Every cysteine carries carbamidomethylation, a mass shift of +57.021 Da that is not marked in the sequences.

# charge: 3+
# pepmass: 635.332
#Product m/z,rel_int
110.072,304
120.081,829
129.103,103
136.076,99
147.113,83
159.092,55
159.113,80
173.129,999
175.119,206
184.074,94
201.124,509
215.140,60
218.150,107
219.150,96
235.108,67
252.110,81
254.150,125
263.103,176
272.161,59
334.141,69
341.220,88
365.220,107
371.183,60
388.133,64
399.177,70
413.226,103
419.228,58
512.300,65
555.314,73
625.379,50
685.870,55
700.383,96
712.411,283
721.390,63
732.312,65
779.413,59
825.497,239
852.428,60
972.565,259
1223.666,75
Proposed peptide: SLFDAFGGHFISLVTHR
How sure: 99%
Close rivals: none close
Mods: none
Molecular formula: C89H130N24O23
Theoretical neutral mass: 1902.9741 Da
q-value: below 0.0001
From protein: Nucleolar protein 9 (nop9, Q7S5H0)
Location: 157-173
Taxon: Neurospora crassa
Neutral mass: 1902.974 Da
Residues whose order the peaks leave open: S1-L2, F3-D4, T15-H16
Interpreted peaks:
* 173.129 = a2
* 120.081 = imm(F)
* 201.124 = b2
* 110.072 = imm(H)
* 712.411 = y6
* 972.565 = y8
* 825.497 = y7
* 175.119 = y1
* 263.103 = int FD
* 413.226 = y3
* 252.110 = int GGH
* 1223.666 = y11
* 555.314 = y9(2+)
* 399.177 = int FGGH
* 334.141 = int FDA
* 235.108 = int FD-28
* 512.300 = y4
* 721.390 = y13(2+)
* 685.870 = y12(2+)
* 625.379 = y5

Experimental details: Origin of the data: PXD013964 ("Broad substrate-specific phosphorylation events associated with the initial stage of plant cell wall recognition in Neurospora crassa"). The specimen is from Neurospora crassa. Experimental condition: strain: FGSC 2489; genotype: wild type; medium: Vogel's salts, pre-grown on 2% sucrose; treatment: cellobiose; dose: 0.5%; time: 2 minute. Enzymatic digestion was performed using trypsin. Instrument | Q Exactive.